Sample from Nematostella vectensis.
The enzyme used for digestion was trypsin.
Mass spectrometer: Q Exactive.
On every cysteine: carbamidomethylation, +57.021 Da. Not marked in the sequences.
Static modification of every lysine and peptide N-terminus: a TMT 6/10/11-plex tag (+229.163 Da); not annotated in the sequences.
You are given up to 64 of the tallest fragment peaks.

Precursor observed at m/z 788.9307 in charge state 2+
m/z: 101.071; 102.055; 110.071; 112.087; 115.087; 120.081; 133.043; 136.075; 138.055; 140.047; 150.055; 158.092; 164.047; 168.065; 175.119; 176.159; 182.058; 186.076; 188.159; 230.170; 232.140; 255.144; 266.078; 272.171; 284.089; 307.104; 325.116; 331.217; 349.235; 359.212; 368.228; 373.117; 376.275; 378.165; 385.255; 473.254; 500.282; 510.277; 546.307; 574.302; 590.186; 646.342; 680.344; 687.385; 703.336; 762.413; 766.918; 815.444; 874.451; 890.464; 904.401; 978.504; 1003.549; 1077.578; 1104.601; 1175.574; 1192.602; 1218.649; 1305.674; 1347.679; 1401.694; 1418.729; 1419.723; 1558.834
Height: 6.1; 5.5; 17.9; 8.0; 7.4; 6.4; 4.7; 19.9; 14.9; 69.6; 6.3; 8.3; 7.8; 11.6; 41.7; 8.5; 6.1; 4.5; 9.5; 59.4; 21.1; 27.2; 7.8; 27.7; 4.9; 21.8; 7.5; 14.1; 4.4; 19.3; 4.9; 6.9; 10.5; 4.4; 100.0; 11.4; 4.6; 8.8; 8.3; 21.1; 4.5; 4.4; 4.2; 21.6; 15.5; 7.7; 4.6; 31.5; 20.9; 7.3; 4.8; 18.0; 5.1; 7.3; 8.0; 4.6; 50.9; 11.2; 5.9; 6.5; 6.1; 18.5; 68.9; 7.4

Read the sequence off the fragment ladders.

With a charge of 2+, the precursor at m/z 788.9307 amounts to 1575.847 Da as a neutral molecule.

y fragments, read from the C-terminus, starting with one water and one proton (19.018):
y1 175.119: +156.101 = R
y2 272.171: +97.052 = P
y3 385.255: +113.084 = L/I
y4 500.282: +115.027 = D
y6 762.413: +262.131 = a gap, perhaps V + Y
y7 890.464: +128.051 = Q
y8 1003.549: +113.085 = L/I
y9 1104.601: +101.052 = T
y10 1218.649: +114.048 = N
From the last y ion up to MH+: 358.21 = E with the terminal +229.16

b series read N-terminus first; origin at a proton (1.007):
b1 359.212: +358.205 = E with the terminal +229.16
b2 473.254: +114.042 = N
b3 574.302: +101.048 = T
b4 687.385: +113.083 = L/I
b5 815.444: +128.059 = Q
b6 978.504: +163.060 = Y
b7 1077.578: +99.074 = V
b8 1192.602: +115.024 = D
b9 1305.674: +113.072 = L/I
From the final b ion to the full peptide (MH+, water subtracted): 253.17 = a gap, perhaps P + R

The assignment is ENTIQYVDLPR, and calculation gives its mass as 1575.846 Da. The mass differences alone cannot distinguish L from I.

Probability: 0.99
Annotation: 101.071 is imm Q, 102.055 is imm E, 112.087 is imm R-NH3, 136.075 is imm Y, 158.092 is y1-NH3, 175.119 is y1, 230.170 is tag ion, 255.144 is y2-NH3, 272.171 is y2, 331.217 is a1, 359.212 is b1, 368.228 is y3-NH3, 378.165 is int YVD, 385.255 is y3, 473.254 is b2, 500.282 is y4, 546.307 is a3, 574.302 is b3, 687.385 is b4, 762.413 is y6, 815.444 is b5, 890.464 is y7, 978.504 is b6, 1003.549 is y8, 1077.578 is b7, 1104.601 is y9, 1175.574 is b8-NH3, 1192.602 is b8, 1218.649 is y10, 1305.674 is b9